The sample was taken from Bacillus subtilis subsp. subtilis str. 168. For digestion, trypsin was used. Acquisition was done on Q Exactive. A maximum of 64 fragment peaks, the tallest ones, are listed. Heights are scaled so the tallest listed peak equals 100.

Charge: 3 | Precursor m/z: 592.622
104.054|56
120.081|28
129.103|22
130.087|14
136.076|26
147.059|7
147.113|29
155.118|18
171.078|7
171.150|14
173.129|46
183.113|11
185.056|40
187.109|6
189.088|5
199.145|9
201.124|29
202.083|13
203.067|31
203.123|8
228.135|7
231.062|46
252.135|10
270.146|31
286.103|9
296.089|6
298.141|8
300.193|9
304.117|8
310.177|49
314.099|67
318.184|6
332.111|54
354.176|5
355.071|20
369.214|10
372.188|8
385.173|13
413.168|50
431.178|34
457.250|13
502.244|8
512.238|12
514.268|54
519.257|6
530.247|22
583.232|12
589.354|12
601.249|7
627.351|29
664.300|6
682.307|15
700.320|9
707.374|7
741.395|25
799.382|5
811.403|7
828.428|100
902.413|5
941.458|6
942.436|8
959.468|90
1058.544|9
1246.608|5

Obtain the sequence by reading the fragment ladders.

For the precursor at m/z 592.622 in charge state 3+, the neutral mass is 1774.844 Da.

y ladder, starting at 19.018 for water plus a proton, read from the C-terminus:
y1 147.113: +128.095 = K
y2 310.177: +163.064 = Y
y3 457.250: +147.073 = F
y4 514.268: +57.018 = G
y5 627.351: +113.083 = L/I
y6 741.395: +114.044 = N
y7 828.428: +87.033 = S
y8 959.468: +131.040 = M
y9 1058.544: +99.076 = V
y11 1246.608: +188.064 = possibly G + M, or S + T (order not shown)
Step from the last y ion to MH+: 529.24 = a stretch of undetermined residues

b-ion series, N-terminus onward, starting at 1.007 (a proton):
b2 231.062: +230.055 = possibly D + D
b3 332.111: +101.049 = T
b4 431.178: +99.067 = V
b5 530.247: +99.069 = V

That gives {230.055}TVV{188.064}VMSNLGFYK; these steps do not settle the rest. I and L are not distinguished.

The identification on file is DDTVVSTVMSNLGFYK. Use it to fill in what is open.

DD accounts for the 230.055 gap (calc. 230.054).
ST accounts for the 188.064 gap (calc. 188.080).
The peptide's calculated mass is 1774.845 Da.

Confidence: secure, 99%
Identified fragments:
y1: 147.113
y2: 310.177
y3: 457.250
y4: 514.268
y5: 627.351
y6: 741.395
y7: 828.428
y8: 959.468
y9: 1058.544
y11: 1246.608
b2: 231.062
b3: 332.111
b4: 431.178
b5: 530.247
y1-H2O: 129.103
y1-NH3: 130.087
y7-NH3: 811.403
y8-H2O: 941.458
y8-NH3: 942.436
b3-H2O: 314.099
b4-H2O: 413.168
b5-H2O: 512.238
b7-H2O: 700.320
b8-H2O: 799.382
a2: 203.067
a3: 304.117
internal ST-H2O: 171.078
internal VV-CO: 171.150
internal TV-CO: 173.129
internal TV-H2O: 183.113
internal VS: 187.109
internal ST: 189.088
internal VV: 199.145
internal TV: 201.124
internal SN: 202.083
internal NL: 228.135
internal TVV: 300.193
internal LGF: 318.184
internal SNLG: 372.188
immonium M: 104.054
immonium F: 120.081
immonium Y: 136.076